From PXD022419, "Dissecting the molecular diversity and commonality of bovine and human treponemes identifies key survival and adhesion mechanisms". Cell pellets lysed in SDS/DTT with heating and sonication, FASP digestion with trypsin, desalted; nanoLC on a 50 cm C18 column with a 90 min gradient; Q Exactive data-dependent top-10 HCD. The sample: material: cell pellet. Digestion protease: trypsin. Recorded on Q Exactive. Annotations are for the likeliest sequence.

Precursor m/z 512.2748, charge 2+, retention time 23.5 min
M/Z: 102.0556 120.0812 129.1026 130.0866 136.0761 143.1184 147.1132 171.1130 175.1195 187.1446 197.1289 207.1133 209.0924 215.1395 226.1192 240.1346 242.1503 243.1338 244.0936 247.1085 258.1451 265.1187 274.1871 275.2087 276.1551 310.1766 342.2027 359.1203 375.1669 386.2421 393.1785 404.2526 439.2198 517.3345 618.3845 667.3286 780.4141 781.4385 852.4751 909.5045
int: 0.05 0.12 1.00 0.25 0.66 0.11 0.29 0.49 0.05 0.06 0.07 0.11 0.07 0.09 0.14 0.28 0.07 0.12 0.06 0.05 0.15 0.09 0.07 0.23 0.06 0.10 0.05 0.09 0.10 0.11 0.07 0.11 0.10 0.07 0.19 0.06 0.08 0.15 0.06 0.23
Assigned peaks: y1 147.11 | y2 276.16 | y3 439.22 | y5 667.33 | y6 780.41 | y1-H2O 129.10 | y1-NH3 130.09 | y2-H2O 258.15 | b2-H2O 226.12 | internal-IEV 342.20 | Imm-E 102.06 | Imm-Y 136.08
Suggested sequence: DKIEVYEK (prob. 99%)
Modified residues: none
Calculated monoisotopic mass: 1022.5284 Da
Mass error: +6.5 ppm
Matched intensity: 46%
Neutral mass: 1022.535 Da
Stretches of unproven order: D1-K2, E4-V5
Apparently also in the isolation window: LGAYTIEKK/2 at m/z 511.80, with b2 171.11 | b3 242.15 | y2 275.21 | y3 404.25 | y4 517.33 | y5 618.38 | y8 909.50